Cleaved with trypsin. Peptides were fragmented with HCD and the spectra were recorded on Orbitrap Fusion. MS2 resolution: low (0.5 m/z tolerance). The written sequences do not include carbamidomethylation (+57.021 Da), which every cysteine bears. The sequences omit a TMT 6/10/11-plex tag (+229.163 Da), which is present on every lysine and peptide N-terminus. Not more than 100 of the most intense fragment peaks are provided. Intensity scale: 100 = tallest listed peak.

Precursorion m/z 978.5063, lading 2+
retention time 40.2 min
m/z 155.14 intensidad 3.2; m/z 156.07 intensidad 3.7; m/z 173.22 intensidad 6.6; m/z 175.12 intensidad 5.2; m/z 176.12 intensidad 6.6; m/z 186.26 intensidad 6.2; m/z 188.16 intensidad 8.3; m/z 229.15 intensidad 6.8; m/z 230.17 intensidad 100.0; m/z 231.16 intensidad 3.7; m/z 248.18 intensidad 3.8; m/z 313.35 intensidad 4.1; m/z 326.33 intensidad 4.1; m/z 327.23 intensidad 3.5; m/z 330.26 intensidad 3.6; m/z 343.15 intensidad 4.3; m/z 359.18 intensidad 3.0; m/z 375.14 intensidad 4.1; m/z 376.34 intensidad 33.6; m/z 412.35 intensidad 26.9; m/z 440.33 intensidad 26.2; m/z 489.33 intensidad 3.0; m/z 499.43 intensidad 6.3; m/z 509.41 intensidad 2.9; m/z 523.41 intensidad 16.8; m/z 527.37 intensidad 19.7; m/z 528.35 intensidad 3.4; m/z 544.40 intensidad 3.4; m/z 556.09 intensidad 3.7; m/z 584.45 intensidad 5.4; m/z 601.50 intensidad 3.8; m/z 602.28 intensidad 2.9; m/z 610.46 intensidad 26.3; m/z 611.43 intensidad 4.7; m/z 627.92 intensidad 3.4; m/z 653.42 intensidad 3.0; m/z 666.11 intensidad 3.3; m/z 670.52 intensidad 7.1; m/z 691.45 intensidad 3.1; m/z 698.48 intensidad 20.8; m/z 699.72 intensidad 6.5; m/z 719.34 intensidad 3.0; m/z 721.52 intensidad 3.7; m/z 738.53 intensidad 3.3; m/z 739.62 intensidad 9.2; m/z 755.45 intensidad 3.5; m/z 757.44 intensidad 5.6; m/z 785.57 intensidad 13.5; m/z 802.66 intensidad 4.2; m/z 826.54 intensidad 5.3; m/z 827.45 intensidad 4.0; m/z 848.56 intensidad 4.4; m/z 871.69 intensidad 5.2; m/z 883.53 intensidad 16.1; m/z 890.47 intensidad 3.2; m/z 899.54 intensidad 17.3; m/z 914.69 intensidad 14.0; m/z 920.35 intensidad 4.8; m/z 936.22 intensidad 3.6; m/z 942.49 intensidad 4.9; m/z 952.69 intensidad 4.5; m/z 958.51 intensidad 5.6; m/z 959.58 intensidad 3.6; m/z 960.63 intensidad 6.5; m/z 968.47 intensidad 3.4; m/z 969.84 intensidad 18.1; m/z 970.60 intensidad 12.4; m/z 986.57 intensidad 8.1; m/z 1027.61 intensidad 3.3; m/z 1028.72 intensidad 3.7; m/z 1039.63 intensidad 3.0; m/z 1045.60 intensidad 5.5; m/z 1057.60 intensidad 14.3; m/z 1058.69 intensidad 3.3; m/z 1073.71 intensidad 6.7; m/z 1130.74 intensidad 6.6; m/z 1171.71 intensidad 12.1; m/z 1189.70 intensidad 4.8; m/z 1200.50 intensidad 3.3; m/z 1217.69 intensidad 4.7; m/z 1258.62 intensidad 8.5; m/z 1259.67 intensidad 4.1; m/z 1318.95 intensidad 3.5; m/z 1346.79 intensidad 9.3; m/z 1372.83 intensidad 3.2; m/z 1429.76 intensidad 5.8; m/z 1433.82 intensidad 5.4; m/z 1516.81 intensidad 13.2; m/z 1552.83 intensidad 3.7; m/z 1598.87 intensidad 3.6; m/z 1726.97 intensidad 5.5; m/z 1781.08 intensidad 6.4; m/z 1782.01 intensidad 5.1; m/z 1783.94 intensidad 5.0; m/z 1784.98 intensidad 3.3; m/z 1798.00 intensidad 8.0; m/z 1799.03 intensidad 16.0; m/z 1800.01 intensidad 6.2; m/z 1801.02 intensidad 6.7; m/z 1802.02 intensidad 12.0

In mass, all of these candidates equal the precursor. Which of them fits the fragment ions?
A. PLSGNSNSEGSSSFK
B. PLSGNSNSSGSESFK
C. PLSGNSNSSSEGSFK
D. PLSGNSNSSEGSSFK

Option: B; peptide: PLSGNSNSSGSESFK.

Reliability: confident
Labelled peaks:
376.34: y1
523.41: y2
610.46: y3
739.62: y4
826.54: y5
883.53: y6
970.60: y7
1057.60: y8
1171.71: y9
1258.62: y10
1372.83: y11
1429.76: y12
1516.81: y13
440.33: b2
527.37: b3
584.45: b4
698.48: b5
785.57: b6
899.54: b7
986.57: b8
1073.71: b9
1130.74: b10
1217.69: b11
1346.79: b12
1433.82: b13
721.52: y4-H2O
1039.63: y8-H2O
509.41: b3-H2O
968.47: b8-H2O
412.35: a2
499.43: a3
670.52: a5
757.44: a6
1045.60: a9
1189.70: a11
1552.83: a14
969.84: precursor-H2O++
528.35: b3 13C
611.43: y3 13C
1058.69: y8 13C
1259.67: y10 13C